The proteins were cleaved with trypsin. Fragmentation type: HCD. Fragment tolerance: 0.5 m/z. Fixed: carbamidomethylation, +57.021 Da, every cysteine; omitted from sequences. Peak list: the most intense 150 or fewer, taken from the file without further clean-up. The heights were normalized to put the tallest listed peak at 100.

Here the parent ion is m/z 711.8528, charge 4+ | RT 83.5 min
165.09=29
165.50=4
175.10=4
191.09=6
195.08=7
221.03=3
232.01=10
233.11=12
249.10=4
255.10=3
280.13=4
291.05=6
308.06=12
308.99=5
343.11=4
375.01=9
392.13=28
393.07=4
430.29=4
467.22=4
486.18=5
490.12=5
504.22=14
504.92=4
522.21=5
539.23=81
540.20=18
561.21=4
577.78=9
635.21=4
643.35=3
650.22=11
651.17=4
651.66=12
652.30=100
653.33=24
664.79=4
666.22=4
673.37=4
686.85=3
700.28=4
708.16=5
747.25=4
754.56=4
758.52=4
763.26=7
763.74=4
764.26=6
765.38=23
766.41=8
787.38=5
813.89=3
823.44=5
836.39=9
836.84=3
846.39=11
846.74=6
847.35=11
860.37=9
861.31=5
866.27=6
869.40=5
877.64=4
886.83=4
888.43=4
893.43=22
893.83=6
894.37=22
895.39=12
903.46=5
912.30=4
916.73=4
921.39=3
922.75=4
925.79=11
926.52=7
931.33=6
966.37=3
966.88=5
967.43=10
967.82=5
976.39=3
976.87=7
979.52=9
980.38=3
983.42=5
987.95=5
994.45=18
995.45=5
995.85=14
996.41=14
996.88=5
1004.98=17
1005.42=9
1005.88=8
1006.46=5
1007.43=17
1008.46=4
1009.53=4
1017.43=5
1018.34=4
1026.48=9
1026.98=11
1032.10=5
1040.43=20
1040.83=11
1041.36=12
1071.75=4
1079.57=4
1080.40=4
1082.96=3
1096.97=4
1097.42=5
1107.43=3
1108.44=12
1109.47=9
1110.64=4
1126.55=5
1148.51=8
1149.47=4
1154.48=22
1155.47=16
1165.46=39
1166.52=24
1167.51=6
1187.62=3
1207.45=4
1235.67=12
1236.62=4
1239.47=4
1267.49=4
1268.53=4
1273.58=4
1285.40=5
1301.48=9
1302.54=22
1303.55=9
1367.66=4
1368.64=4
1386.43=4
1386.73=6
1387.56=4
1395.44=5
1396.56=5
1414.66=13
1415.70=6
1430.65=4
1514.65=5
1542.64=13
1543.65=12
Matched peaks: {"175.10": "y1 +R", "232.01": "y2 +G", "392.13": "y3 +C", "539.23": "y4 +F", "652.30": "y5 +L", "765.38": "y6 +I", "836.39": "y7 +A", "893.43": "y8 +G", "994.45": "y9 +T", "1108.44": "y10 +N", "1165.46": "y11 +G", "1302.54": "y12 +H", "1430.65": "y13 +Q", "308.06": "b2 +FC", "650.22": "b5 +ADR", "747.25": "b6 +P", "894.37": "b7 +F", "1007.43": "b8 +L", "504.22": "b8²⁺", "1154.48": "b9 +F", "577.78": "b9²⁺", "1301.48": "b10 +F", "1414.66": "b11 +I", "1542.64": "b12 +Q", "925.79": "b15²⁺ +HGN", "1004.98": "b17²⁺ +TG", "1040.43": "b18²⁺ +A", "1096.97": "b19²⁺ +I", "375.01": "y3-NH3", "522.21": "y4-NH3", "635.21": "y5-NH3", "1148.51": "y11-NH3", "846.39": "y15²⁺ or y22³⁺", "860.37": "b14-NH3²⁺ or b14-H2O²⁺", "996.41": "b17-NH3²⁺ or b17-H2O²⁺", "393.07": "y3+i", "540.20": "y4+i", "651.17": "b5+i", "653.33": "y5+i", "766.41": "y6+i", "895.39": "b7+i", "995.45": "y9+i", "1008.46": "b8+i", "1109.47": "y10+i", "1149.47": "y11-NH3+i", "1155.47": "b9+i", "1166.52": "y11+i", "1303.55": "y12+i", "1415.70": "b11+i"}
Match: FCADRPFLFFIQHGNTGAILFCGR
Confidence in the match: 99%
Modified residues: only the fixed ones
Formula: C131H190N36O32S2
Theoretical neutral mass: 2843.3788 Da
Explained intensity: 58%
Bonds covered: 20 of 23
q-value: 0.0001